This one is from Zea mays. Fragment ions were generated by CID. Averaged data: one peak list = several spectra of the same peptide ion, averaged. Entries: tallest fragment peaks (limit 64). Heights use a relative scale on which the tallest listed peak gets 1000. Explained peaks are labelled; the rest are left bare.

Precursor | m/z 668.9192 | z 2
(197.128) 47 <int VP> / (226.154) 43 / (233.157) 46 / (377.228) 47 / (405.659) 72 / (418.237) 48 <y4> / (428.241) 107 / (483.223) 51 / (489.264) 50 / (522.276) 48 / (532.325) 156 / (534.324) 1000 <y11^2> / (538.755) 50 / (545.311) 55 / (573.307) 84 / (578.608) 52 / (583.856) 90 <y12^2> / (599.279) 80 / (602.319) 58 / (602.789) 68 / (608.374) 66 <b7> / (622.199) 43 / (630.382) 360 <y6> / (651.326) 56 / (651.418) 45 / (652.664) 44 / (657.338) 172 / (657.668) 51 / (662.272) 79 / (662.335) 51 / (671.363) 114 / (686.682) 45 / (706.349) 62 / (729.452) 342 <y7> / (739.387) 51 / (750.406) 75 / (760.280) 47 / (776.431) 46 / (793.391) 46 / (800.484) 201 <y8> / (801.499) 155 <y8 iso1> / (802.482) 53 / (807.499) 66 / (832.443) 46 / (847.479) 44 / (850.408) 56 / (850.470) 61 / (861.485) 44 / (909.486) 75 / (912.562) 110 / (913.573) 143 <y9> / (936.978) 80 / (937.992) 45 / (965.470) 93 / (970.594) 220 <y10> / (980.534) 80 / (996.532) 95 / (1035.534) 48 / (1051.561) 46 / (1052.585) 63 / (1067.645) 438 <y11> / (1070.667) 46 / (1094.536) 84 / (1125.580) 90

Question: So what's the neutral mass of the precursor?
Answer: 1335.824 Da, found by subtracting 1.00728 from the m/z and multiplying the difference by 2.

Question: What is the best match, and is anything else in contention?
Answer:
1) GLVPGLAVVIVGSR (confidence 99%)